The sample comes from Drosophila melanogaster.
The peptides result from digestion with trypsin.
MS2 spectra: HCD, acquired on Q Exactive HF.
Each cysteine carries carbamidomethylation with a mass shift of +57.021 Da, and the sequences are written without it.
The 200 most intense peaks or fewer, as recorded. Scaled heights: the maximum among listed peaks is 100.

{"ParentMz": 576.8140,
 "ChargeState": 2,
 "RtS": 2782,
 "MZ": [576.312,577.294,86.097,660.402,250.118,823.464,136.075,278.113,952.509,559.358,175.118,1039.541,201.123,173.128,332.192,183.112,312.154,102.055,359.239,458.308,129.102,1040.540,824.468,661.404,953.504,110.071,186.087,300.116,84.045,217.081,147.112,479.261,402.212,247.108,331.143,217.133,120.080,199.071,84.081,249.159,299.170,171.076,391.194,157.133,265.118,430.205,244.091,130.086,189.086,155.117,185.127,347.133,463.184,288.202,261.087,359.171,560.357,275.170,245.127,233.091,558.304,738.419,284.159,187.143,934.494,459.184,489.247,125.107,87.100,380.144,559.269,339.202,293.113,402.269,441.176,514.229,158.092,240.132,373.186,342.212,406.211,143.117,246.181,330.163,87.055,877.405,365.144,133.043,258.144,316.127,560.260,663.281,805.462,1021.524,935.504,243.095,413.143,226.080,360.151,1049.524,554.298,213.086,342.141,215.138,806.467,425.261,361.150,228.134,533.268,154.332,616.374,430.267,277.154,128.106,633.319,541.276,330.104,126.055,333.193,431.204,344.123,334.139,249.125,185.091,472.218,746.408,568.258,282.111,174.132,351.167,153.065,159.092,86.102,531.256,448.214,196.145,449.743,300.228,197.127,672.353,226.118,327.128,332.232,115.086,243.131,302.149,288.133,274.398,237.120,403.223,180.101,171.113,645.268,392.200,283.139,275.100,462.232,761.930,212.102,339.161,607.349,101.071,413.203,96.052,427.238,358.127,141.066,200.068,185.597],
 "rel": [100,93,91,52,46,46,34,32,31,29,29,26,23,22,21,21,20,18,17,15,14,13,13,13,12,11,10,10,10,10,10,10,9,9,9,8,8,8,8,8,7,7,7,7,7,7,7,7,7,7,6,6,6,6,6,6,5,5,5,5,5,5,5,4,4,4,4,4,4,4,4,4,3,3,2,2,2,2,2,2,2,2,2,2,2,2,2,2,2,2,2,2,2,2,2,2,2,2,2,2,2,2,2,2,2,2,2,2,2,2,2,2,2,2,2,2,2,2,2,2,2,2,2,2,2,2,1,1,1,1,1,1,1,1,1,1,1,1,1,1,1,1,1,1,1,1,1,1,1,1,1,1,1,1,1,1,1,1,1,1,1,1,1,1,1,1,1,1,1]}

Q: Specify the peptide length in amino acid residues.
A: Length: 10 residues.

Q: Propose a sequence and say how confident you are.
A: LSEYTTVALR
Match probability: 90%

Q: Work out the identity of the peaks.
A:
mz,ion
84.05,immonium E-H2O
86.10,immonium L/I
87.10,immonium L/I isotope
102.06,immonium E
136.08,immonium Y
143.12,internal-VA-CO
157.13,internal-AL-CO
158.09,y1-NH3
171.11,internal-VA
173.13,a2
174.13,a2 isotope
175.12,y1
183.11,b2-H2O
185.13,internal-AL
189.09,internal-SE-CO
199.07,internal-SE-H2O
201.12,b2
217.08,internal-SE
247.11,internal-YT-H2O
265.12,internal-YT
275.10,internal-EY-H2O
288.20,y2
293.11,internal-EY
312.15,b3-H2O
330.16,b3
342.21,y3-NH3
359.24,y3
380.14,internal-SEY
458.31,y4
559.36,y5
560.36,y5 isotope
660.40,y6
661.40,y6 isotope
805.46,y7-H2O
806.47,y7-H2O isotope
823.46,y7
824.47,y7 isotope
934.49,y8-H2O
935.50,y8-H2O isotope
952.51,y8
953.50,y8 isotope
1021.52,y9-H2O
1039.54,y9
1040.54,y9 isotope

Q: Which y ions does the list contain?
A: y1, y2, y3, y4, y5, y6, y7, y8 and y9.

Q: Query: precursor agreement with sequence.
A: The m/z calculates to 576.8166, so the error is -4.5 ppm.